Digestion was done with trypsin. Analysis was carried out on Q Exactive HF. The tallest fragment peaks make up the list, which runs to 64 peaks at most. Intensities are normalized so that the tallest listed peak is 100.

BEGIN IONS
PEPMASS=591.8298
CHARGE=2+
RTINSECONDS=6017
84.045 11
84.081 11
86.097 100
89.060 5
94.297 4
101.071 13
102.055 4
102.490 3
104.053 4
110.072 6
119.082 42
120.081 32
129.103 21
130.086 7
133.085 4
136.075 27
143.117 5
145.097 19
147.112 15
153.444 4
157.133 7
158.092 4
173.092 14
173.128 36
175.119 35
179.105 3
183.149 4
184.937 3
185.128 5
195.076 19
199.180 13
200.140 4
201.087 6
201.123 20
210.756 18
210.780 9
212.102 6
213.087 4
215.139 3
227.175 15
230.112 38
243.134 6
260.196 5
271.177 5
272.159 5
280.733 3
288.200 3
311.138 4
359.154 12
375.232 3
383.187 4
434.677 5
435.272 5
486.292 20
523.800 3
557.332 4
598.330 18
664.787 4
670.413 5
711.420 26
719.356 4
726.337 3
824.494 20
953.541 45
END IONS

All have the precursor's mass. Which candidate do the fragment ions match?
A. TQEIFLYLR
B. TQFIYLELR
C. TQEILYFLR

C, peptide TQEILYFLR. The counts of b and y ions that match are 7 for A, 4 for B and 9 for C.

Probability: 99%
Peaks accounted for:
175.119 y(1)
288.200 y(2)
435.272 y(3)
598.330 y(4)
711.420 y(5)
824.494 y(6)
953.541 y(7)
230.112 b(2)
359.154 b(3)
158.092 y(1)-NH3
271.177 y(2)-NH3
212.102 b(2)-H2O
213.087 b(2)-NH3
199.180 IL-CO internal
215.139 EI-CO internal
227.175 IL internal
243.134 EI internal
311.138 YF internal
84.045 E-H2O immonium
86.097 L/I immonium
101.071 Q immonium
102.055 E immonium
120.081 F immonium
136.075 Y immonium